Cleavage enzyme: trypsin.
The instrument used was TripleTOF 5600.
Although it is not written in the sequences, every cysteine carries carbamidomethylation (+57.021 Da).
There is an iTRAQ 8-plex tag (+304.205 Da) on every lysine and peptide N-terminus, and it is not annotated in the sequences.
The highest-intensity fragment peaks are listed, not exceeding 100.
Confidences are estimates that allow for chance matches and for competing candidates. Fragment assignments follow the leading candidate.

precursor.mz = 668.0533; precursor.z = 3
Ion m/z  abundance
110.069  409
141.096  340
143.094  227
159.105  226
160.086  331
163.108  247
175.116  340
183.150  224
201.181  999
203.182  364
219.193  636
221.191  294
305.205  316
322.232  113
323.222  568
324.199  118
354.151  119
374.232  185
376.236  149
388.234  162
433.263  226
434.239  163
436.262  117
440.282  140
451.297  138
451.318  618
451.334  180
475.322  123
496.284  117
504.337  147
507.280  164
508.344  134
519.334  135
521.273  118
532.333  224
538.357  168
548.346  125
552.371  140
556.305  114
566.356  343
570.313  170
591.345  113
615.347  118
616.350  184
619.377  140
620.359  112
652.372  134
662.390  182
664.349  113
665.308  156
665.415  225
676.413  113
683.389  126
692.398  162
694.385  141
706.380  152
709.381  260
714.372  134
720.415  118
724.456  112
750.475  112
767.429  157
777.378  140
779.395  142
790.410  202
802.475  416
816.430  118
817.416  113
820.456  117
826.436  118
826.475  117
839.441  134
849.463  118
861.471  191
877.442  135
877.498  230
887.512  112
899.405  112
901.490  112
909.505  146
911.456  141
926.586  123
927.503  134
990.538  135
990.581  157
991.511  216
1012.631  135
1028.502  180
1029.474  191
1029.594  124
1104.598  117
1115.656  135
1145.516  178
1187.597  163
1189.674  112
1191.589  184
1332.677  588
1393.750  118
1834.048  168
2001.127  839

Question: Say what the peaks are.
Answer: y1 (451.318) | y2 (566.356) | y3 (665.415) | y4 (802.475) | y11^2+ (692.398) | b2 (433.263) | b3 (532.333) | b4 (619.377) | b9 (990.538) | y3-H2O^2+ (324.199) | y11-H2O^2+ (683.389) | b14-H2O^2+ (767.429) | a3 (504.337) | prec-NH3^3+ (662.390) | imm(H) (110.069)

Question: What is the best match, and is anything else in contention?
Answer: AGVSGGGSLPIHVDK
Certainty: high
Next best: -